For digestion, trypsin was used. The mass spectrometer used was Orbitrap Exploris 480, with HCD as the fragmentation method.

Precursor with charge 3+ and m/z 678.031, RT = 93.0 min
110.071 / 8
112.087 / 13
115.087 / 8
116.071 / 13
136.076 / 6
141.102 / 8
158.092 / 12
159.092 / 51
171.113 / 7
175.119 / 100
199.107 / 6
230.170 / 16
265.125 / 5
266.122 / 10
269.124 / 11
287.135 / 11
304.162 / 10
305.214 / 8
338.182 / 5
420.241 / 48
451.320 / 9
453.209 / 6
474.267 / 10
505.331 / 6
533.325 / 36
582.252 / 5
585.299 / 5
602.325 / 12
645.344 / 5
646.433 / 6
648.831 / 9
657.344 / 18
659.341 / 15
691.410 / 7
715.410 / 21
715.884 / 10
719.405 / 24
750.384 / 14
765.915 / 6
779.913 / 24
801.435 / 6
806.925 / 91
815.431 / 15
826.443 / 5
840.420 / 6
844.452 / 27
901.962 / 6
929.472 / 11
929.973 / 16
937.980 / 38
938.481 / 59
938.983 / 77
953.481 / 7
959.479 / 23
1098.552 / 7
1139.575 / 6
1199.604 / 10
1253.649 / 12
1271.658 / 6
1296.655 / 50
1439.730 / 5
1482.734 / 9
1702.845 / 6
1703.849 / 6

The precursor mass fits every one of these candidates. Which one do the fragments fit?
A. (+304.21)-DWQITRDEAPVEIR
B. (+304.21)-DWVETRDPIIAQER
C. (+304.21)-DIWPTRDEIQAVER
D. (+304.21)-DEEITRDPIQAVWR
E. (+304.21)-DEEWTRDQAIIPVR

(+304.21)-DIWPTRDEIQAVER, labeled C. Totals of matched b and y ions: 4 for A, 5 for B, 17 for C, 4 for D and 4 for E.

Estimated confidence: firm, 99%
Assigned peaks:
y1: 175.12
y13++: 806.93
W immonium: 159.09
y11-NH3: 1296.66
b1: 420.24
b2: 533.33
y7: 844.45
b3: 719.41
b10++: 779.91
y8: 959.48
y6: 715.41
y11++: 657.34
b11++: 815.43
b8++: 659.34
y12++: 750.38
R-NH3 immonium: 112.09
y5: 602.33
y1-NH3: 158.09
y2-NH3: 287.14
y4: 474.27
y2: 304.16
b9++: 715.88
y10-NH3: 1199.60
y12-NH3: 1482.73
y11-NH3++: 648.83
cleaved tag: 305.21
a3: 691.41
internal-AV: 171.11
y9-NH3: 1098.55
a2: 505.33
internal-PT: 199.11
y7-H2O: 826.44
y5-NH3: 585.30